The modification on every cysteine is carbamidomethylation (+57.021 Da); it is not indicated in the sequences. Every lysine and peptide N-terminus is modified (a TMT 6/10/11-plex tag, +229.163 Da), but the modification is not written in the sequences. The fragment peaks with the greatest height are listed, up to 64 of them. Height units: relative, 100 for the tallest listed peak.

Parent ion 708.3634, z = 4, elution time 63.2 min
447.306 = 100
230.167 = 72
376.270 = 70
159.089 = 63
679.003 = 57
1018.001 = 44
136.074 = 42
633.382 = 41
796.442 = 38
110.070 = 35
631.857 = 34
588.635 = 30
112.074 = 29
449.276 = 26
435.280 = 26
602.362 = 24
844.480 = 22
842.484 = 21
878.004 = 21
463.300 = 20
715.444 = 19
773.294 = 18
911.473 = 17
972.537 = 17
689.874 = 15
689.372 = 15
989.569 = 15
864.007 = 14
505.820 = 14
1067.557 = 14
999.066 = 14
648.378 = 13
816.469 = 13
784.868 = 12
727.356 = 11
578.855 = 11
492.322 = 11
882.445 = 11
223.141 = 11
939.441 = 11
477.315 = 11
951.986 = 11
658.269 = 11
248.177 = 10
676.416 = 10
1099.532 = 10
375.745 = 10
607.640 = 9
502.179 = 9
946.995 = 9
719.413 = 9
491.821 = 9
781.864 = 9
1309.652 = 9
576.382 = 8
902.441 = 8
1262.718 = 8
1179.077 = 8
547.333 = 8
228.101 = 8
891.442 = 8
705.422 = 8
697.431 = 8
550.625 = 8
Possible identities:
#1 KYFLHDDRDDGVDYWAK | almost certain
PTMs: only the fixed ones
Bond coverage: 12 of 16
Protein: Bcl-2-associated transcription factor 1 (Bclaf1, Q8K019)
Protein's organism: Mus musculus
Annotation: 376.270 (y1+), 447.306 (y2+), 633.382 (y3+), 796.442 (y4+), 911.473 (y5+), 1067.557 (y7+), 727.356 (y10++), 784.868 (y11++), 375.745 (b2++), 449.276 (b3++), 505.820 (b4++), 1262.718 (b6+), 631.857 (b6++), 689.372 (b7++), 882.445 (b10++), 588.635 (b10+++), 607.640 (b11+++), 1018.001 (b13++), 679.003 (b13+++), 1099.532 (b14++), 902.441 (b11-NH3++), 502.179 (internal-DDRD), 110.070 (imm. H), 136.074 (imm. Y), 159.089 (imm. W), 230.167 (cleaved tag), 689.874 (b7++ 13C)

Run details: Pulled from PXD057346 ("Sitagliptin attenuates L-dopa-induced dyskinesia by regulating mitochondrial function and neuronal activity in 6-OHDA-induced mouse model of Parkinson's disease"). Organism: Mus musculus. Sample conditions: run type: fraction series; material: striatum; mixed conditions: vehicle + L-dopa and sitagliptin + L-dopa; fraction: fraction 09. Proteins were proteolysed with trypsin. Setup: Orbitrap Exploris 240, HCD.